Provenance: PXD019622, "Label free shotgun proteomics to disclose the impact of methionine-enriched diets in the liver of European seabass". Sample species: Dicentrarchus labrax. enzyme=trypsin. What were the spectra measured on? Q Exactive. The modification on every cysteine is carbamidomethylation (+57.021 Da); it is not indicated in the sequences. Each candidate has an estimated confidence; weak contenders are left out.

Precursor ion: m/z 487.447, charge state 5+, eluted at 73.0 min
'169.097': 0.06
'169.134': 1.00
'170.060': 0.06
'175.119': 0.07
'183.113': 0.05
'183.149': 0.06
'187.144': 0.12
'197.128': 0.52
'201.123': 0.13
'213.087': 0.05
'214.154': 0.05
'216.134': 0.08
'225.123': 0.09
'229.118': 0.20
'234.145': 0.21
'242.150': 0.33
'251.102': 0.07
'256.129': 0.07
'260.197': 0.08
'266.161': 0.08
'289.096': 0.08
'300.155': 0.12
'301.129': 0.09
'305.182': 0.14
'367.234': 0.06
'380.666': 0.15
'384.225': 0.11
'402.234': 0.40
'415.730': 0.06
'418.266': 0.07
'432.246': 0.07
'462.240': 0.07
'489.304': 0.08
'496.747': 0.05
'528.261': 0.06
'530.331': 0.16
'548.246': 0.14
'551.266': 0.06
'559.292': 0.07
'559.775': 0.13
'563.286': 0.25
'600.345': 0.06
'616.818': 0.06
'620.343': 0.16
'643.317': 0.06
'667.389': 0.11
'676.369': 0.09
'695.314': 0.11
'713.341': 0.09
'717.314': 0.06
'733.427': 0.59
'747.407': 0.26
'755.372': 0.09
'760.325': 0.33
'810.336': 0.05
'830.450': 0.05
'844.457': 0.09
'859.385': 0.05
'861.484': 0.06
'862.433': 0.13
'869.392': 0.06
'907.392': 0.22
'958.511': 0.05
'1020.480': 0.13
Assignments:
ion	m/z
y2	234.145
y3	305.182
y4	402.234
y5	530.331
y6	667.389
y7	830.450
y7 2+	415.730
y8	958.511
y9 2+	559.775
y17 3+	713.341
b2	197.128
b9 2+	528.261
y2-H2O	216.134
y4-H2O	384.225
y9-NH3 2+	551.266
b8-NH3 2+	462.240
a2	169.134
internal PAS	256.129
internal DERF	548.246
internal PDERFD	760.325
Interpretation: VPVPDERFDFLCQYHKPASK [secure, 99%]
PTMs: only the fixed ones | Share of listed intensity explained: 44% | Bonds covered: 11 of 19 | Measured neutral mass: 2432.199 Da